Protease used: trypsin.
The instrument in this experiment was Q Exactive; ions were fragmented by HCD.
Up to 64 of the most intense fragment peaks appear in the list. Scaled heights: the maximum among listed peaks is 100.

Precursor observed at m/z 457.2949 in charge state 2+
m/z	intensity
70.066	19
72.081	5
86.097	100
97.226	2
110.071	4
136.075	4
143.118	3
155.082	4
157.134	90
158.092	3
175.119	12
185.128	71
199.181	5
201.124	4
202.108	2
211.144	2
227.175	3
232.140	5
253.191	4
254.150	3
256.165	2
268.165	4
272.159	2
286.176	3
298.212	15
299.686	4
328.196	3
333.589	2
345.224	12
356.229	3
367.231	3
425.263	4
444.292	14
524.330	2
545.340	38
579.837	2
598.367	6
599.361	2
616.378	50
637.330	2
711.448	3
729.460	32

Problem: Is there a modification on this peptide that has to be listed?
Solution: No modifications to list.

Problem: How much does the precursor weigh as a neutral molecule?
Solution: Subtract 1.00728 from the m/z and multiply the result by 2: 912.575 Da.

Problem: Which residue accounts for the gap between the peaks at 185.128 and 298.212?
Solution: The gap comes to 113.084. The residue that fits is leucine or isoleucine (L/I), residue mass 113.084.

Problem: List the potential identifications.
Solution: ALLATVLGR, probability 99%

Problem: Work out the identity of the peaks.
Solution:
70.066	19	unknown
72.081	5	immonium V
86.097	100	immonium L/I
97.226	2	unknown
110.071	4	unknown
136.075	4	unknown
143.118	3	unknown
155.082	4	unknown
157.134	90	a2
158.092	3	y1-17
175.119	12	y1
185.128	71	b2
199.181	5	internal-LL-28
201.124	4	internal-TV
202.108	2	unknown
211.144	2	unknown
227.175	3	internal-LL
232.140	5	y2
253.191	4	unknown
254.150	3	internal-ATV-18
256.165	2	unknown
268.165	4	internal-LAT-18
272.159	2	internal-ATV
286.176	3	internal-LAT
298.212	15	b3
299.686	4	y6-18^2
328.196	3	y3-17
333.589	2	unknown
345.224	12	y3
356.229	3	y7-18^2
367.231	3	unknown
425.263	4	unknown
444.292	14	y4
524.330	2	unknown
545.340	38	y5
579.837	2	unknown
598.367	6	y6-18
599.361	2	unknown
616.378	50	y6
637.330	2	unknown
711.448	3	y7-18
729.460	32	y7

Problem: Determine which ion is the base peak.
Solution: The peak at m/z 86.097 comes from immonium L/I, that is, the immonium ion of leucine or isoleucine.

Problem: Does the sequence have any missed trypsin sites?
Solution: None present.

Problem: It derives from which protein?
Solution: Multifunctional protein CAD (CAD, P27708), residues 2216 to 2224.